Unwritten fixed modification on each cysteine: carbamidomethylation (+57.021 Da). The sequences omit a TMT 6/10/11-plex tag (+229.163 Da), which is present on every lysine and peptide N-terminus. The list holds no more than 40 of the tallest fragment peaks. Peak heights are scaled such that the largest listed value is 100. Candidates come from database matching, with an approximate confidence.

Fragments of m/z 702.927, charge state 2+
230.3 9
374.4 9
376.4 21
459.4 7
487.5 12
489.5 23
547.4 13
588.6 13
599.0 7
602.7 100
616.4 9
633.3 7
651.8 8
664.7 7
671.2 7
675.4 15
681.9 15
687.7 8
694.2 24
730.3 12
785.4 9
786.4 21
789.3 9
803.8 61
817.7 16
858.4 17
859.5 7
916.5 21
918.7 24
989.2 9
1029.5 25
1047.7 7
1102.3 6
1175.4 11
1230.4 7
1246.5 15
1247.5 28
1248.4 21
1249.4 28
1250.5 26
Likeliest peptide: GSIDQSVLK, 0.99
Molecular formula: C56[13C]8H111N13[15N]2O19 | Calculated monoisotopic mass: 1403.8390 Da | Share of listed intensity explained: 55% | Bond coverage: 7 of 8 | Source protein: Nipped-B-like protein (NIPBL, Q6KC79) | Measured neutral mass: 1403.839 Da
Labelled peaks:
b2: 374.4
y1: 376.4
a3: 459.4
b3: 487.5
y2: 489.5
y3: 588.6
b4: 602.7
y4: 675.4
precursor-H2O++: 694.2
b5: 730.3
y5: 803.8
b6: 817.7
b7: 916.5
y6: 918.7
b8: 1029.5

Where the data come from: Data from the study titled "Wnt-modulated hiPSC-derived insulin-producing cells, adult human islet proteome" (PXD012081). The sample originates from Homo sapiens. Sample conditions: run type: fraction series; material: hiPSC-derived pancreatic endocrine cells and adult pancreatic islets (mixed in TMT pool); extract: basic pH reversed-phase peptide fraction. Proteolytic enzyme: trypsin. Instrument: Orbitrap Fusion; fragmentation: CID. Fragments were measured at unit resolution, so match them within 0.5 m/z.